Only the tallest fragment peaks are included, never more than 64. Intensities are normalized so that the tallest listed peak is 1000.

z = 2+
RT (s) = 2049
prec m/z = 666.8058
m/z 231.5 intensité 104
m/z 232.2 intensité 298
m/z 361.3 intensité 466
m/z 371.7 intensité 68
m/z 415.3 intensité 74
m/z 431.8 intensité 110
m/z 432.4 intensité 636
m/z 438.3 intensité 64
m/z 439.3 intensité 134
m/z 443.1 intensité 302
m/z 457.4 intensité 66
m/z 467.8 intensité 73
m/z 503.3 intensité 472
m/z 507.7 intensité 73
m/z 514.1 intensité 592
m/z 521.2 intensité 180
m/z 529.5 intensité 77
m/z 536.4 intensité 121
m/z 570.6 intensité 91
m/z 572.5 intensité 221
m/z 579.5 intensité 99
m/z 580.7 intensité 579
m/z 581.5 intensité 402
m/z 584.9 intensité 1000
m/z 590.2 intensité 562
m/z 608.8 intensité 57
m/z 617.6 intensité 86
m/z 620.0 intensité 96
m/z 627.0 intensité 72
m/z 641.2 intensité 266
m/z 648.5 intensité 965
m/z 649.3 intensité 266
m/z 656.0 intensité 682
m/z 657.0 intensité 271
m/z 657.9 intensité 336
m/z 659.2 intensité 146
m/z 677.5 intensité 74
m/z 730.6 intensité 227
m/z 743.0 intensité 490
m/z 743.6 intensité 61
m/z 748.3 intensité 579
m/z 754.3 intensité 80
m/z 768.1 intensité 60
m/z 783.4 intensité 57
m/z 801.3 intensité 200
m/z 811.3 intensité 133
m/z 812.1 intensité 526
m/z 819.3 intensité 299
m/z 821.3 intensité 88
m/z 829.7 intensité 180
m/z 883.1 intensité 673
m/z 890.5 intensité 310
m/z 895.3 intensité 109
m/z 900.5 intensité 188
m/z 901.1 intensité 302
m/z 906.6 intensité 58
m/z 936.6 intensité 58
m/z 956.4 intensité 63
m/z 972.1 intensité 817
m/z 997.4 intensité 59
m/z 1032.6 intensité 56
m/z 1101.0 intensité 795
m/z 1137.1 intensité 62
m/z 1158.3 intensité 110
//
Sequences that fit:
  (ac)-AEEAAAASSAAEGR - 0.99
Chemical formula: C52H85N17O24; Calculated monoisotopic mass: 1331.5953 Da; Mass error: +1.3 ppm; Neutral mass: 1331.597 Da; Order not fixed by the main ion series: A1-A4
Peak labels: 232.2 = y2, 361.3 = y3, 432.4 = y4, 503.3 = y5, 590.2 = y6, 748.3 = y8, 819.3 = y9, 890.5 = y10, 443.1 = b4, 514.1 = b5, 584.9 = b6, 656.0 = b7, 901.1 = b10, 972.1 = b11, 1158.3 = b13, 659.2 = y7-H2O, 801.3 = y9-H2O, 657.9 = prec-H2O++, 657.0 = b7 M+1

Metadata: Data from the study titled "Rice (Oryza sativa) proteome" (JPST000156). The sample derives from Oryza sativa. Conditions of this sample: material: undifferentiated cultured cells; extract: tryptic digest; fraction: SCX flow-through. Digestion protease: trypsin. MS/MS on LTQ Orbitrap, fragmentation by CID. Fragment tolerance: 0.5 m/z.